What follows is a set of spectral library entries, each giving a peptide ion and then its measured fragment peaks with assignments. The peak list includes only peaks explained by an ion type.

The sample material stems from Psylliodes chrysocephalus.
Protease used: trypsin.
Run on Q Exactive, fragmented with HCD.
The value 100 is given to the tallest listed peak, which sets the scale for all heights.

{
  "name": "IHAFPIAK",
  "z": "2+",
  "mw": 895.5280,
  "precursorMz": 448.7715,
  "peak_list": [[70.066, 19, "imm. P"], [84.081, 28, "imm. K-NH3"], [86.097, 51, "imm. L/I"], [110.072, 23, "imm. H"], [120.081, 9, "imm. F"], [129.102, 32, "y1-H2O"], [130.086, 19, "y1-NH3"], [147.113, 37, "y1"], [183.150, 7, "internal PI-CO"], [200.139, 5, "y2-H2O"], [201.123, 5, "y2-NH3"], [209.103, 9, "internal HA"], [211.144, 6, "internal PI"], [218.150, 26, "y2"], [223.155, 17, "a2"], [251.150, 48, "b2"], [282.181, 5, "internal PIA"], [283.658, 4, "b5++"], [316.165, 4, "internal AFP"], [322.188, 14, "b3"], [356.172, 6, "internal HAF"], [392.229, 100, "y7++"], [428.287, 26, "y4"], [469.257, 7, "b4"], [566.307, 5, "b5"], [575.350, 7, "y5"], [646.394, 27, "y6"]]
}
Estimated confidence: 99%